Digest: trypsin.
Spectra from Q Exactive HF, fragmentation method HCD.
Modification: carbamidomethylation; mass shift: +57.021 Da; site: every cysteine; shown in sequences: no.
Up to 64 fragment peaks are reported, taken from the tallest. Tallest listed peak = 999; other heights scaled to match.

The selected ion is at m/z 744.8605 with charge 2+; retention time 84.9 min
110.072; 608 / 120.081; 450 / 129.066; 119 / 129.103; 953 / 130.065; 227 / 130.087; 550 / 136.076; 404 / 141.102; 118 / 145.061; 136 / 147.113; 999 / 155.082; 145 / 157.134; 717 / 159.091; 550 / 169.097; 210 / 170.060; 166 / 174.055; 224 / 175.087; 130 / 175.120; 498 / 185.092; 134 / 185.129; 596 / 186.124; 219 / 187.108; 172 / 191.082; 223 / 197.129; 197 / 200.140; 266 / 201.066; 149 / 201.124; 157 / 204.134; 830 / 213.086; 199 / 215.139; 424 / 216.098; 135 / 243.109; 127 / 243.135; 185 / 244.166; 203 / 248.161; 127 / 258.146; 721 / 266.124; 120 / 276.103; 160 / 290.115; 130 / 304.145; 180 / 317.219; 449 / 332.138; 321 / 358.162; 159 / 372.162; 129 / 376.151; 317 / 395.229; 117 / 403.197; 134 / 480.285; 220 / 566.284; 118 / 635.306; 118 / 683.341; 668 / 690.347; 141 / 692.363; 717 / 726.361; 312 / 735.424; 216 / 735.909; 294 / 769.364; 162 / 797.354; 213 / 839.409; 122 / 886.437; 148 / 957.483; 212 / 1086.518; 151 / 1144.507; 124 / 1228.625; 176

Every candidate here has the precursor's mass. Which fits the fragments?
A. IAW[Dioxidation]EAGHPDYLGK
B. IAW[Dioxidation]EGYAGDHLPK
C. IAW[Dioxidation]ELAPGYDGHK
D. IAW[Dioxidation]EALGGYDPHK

A

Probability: 90%
Fragment matches: 147.113 is y1 | 129.103 is y1-H2O | 204.134 is y2 | 157.134 is a2 | 692.363 is y6 | 110.072 is imm H | 185.129 is b2 | 159.091 is imm W | 130.087 is y1-NH3 | 317.219 is y3 | 136.076 is imm Y | 376.151 is int(PDY) | 480.285 is y4 | 186.124 is y2-H2O | 797.354 is b7 | 957.483 is y9 | 213.086 is int(PD) | 187.108 is y2-NH3 | 769.364 is a7 | 1086.518 is y10 | 886.437 is y8 | 185.092 is int(PD-CO) | 403.197 is b3 | 290.115 is int(AW[Dioxidation]) | 266.124 is int(AGH) | 129.066 is int(AG)